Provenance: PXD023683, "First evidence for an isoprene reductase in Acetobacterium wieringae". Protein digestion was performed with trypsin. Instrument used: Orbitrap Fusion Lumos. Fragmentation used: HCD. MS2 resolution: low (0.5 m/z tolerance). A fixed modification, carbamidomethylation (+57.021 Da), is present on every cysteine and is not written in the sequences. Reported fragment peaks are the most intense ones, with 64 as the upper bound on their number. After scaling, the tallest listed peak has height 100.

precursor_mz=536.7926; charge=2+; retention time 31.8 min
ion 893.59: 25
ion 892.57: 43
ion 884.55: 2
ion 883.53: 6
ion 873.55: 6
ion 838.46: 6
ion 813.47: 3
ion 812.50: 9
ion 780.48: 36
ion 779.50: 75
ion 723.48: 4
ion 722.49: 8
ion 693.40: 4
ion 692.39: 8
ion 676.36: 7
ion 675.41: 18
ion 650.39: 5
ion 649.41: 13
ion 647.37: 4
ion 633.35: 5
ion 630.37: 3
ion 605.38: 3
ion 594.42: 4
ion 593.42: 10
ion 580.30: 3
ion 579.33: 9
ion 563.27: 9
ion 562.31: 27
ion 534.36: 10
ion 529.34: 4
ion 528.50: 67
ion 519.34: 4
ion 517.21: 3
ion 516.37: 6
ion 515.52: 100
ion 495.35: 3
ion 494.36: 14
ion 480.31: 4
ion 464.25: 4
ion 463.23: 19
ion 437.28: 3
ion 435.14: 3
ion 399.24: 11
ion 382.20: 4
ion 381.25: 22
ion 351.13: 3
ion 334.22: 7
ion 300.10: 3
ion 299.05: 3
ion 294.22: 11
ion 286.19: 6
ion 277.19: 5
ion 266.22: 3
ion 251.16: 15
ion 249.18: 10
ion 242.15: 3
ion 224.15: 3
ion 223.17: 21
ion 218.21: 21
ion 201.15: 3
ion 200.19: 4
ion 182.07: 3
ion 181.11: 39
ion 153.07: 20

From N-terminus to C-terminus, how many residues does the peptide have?
Its length is 9 residues.

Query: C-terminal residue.
K, that is, lysine.

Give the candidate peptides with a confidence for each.
(carb)-HIGEVLYAK
P(correct): 85%
Runners-up: none of these (15%)

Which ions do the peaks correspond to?
218.21 = y2; 381.25 = y3; 494.36 = y4; 593.42 = y5; 722.49 = y6; 779.50 = y7; 892.57 = y8; 181.11 = b1; 294.22 = b2; 480.31 = b4; 579.33 = b5; 692.39 = b6; 200.19 = y2-H2O; 153.07 = a1; 266.22 = a2; 382.20 = y3 13C; 495.35 = y4 13C; 580.30 = b5 13C; 594.42 = y5 13C; 693.40 = b6 13C; 723.48 = y6 13C; 780.48 = y7 13C; 893.59 = y8 13C

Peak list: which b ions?
b1, b2, b4, b5 and b6.

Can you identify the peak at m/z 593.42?
The peak at m/z 593.42 comes from y5, that is, the last 5 residues (VLYAK), charge 1+.

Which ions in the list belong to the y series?
y2, y3, y4, y5, y6, y7 and y8.